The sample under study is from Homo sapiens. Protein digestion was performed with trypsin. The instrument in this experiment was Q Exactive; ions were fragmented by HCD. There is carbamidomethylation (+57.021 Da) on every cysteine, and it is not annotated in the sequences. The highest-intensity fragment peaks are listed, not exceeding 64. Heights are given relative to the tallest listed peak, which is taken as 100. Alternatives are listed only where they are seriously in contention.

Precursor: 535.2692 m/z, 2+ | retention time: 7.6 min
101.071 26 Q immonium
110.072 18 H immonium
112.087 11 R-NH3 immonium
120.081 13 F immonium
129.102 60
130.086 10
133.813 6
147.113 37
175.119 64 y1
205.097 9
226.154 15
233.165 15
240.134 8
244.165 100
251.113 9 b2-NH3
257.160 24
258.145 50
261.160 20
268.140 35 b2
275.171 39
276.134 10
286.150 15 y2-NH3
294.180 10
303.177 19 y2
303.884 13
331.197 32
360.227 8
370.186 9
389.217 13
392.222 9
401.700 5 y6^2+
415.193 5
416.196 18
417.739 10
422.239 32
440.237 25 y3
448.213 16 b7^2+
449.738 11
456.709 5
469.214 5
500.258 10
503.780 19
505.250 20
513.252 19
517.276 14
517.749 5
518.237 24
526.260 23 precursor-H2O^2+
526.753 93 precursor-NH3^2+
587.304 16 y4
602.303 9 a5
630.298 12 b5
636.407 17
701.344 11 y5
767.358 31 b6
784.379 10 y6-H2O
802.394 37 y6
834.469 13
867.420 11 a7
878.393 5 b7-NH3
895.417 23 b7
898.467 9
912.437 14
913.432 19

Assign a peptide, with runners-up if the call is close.
[Gln->pyro-Glu]-QRTNFHQR
ID confidence: 0.99

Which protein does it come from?
Vacuolar protein sorting-associated protein 26A (VPS26A, O75436), residues 305 to 312.